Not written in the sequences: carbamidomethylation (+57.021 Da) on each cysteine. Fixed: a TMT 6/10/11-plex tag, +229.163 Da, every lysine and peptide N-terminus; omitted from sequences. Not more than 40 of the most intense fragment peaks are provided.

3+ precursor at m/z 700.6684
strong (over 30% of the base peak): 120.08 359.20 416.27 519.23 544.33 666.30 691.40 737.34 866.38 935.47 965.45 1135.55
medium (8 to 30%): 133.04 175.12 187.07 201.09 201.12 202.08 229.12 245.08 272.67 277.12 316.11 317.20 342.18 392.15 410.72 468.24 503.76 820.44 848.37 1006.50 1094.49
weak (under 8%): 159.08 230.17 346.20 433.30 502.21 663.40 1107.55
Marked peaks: y1+ 175.12, y3+ 359.20, y4+ 519.23, y5+ 666.30, y6+ 737.34, y7+ 866.38, y8+ 965.45, y9+ 1094.49, b1+ 317.20, b2+ 416.27, b3+ 544.33, b4+ 691.40, b5+ 820.44, b6+ 935.47, b7+ 1006.50, b8+ 1135.55, y3-NH3+ 342.18, y4-NH3+ 502.21, y7-H2O+ 848.37, a4+ 663.40, a8+ 1107.55, internal-DA-CO 159.08, internal-DA 187.07, internal-AE 201.09, internal-EV-CO 201.12, internal-EV 229.12, internal-ED 245.08, internal-FE 277.12, internal-EDA 316.11, internal-FED 392.15, imm F 120.08, imm C(cam) 133.04, intact tag 230.17
Putative IDs:
* SVQFEDAEVEAFCPSR 99%
Modified residues: only the fixed ones; Monoisotopic mass: 2098.9833 Da; Precursor mass error: +0.1 ppm; Matched intensity: 93%; Bonds covered: 14 of 15; Neutral mass: 2098.983 Da

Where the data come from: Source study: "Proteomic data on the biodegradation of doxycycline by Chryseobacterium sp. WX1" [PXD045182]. Sample organism: Chryseobacterium sp. P567. A doxycycline-degrading bacterium, Chryseobacterium sp. WX1, was studied to understand the molecular basis of doxycycline degradation. Cells were grown in triplicate in degradation medium with or without doxycycline (50 mg/L) for 24 h, and proteomes were compared by TMT-labelled quantitative proteomics, with the pooled TMT sample fractionated into 14 runs. Sample conditions: strain: WX1; material: cells; time: 24 h; medium: doxycycline degradation medium. Digestion was done with trypsin. Fragmentation by HCD; spectra measured on Orbitrap Exploris 480.